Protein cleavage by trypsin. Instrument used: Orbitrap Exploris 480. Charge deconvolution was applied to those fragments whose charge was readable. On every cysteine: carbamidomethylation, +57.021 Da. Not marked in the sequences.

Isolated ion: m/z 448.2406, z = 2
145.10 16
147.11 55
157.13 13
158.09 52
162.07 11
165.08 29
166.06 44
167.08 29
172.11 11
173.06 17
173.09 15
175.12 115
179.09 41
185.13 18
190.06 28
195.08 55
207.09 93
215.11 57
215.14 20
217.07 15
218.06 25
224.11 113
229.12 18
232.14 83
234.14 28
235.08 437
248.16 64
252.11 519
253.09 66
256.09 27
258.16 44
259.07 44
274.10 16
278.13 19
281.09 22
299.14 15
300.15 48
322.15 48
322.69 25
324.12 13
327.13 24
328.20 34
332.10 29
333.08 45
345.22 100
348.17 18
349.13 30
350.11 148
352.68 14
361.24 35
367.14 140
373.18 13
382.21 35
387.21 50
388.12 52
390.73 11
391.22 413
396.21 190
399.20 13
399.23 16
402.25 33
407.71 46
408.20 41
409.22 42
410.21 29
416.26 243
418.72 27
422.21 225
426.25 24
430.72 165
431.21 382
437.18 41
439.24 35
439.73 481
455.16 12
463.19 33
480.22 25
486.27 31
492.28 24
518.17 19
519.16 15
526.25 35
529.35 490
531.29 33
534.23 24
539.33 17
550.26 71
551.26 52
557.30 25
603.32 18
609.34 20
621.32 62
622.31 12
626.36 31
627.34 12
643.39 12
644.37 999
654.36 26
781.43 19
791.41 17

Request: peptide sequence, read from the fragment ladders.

Neutral mass 894.467 Da (precursor m/z 448.2406, 2+).

The y series goes from the C-terminus, and its starting value is water plus a proton (19.018):
y1 175.12: +156.10 = R
y2 232.14: +57.02 = G
y3 345.22: +113.08 = L/I
y4 416.26: +71.04 = A
y5 529.35: +113.09 = L/I
y6 644.37: +115.02 = perhaps D
y7 781.43: +137.06 = H
MH+ exceeds the last y ion by 114.04, corresponding to N

With a proton (1.007) as the starting point, the b ladder from the N-terminus reads:
b2 252.11: +251.10 = a gap consistent with H + N
b3 367.14: +115.03 = perhaps D
b4 480.22: +113.08 = L/I
b5 551.26: +71.04 = A
MH+ - H2O - last b ion: 326.20 = an unread stretch

These singly charged ions give only part of the sequence: NH[gap 115.03]LALGR. Leu and Ile weigh the same, so both are written L.

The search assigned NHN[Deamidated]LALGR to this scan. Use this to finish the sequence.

115.03 Da is N[Deamidated], whose residues add up to 115.027.
The whole peptide comes to 894.467 Da, against 894.467 measured.

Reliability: high, 99%
Fragment ions:
175.12 → y(1)
232.14 → y(2)
345.22 → y(3)
416.26 → y(4)
529.35 → y(5)
644.37 → y(6)
322.69 → y(6)^2
781.43 → y(7)
391.22 → y(7)^2
252.11 → b(2)
367.14 → b(3)
480.22 → b(4)
551.26 → b(5)
158.09 → y(1)-17
215.11 → y(2)-17
328.20 → y(3)-17
399.23 → y(4)-17
627.34 → y(6)-17
235.08 → b(2)-17
349.13 → b(3)-18
350.11 → b(3)-17
463.19 → b(4)-17
534.23 → b(5)-17
224.11 → a(2)
439.24 → precursor-18^2
439.73 → precursor-17^2
157.13 → internal LA-28
185.13 → internal LA
229.12 → internal N[Deamidated]L
253.09 → internal HN[Deamidated]
300.15 → internal N[Deamidated]LA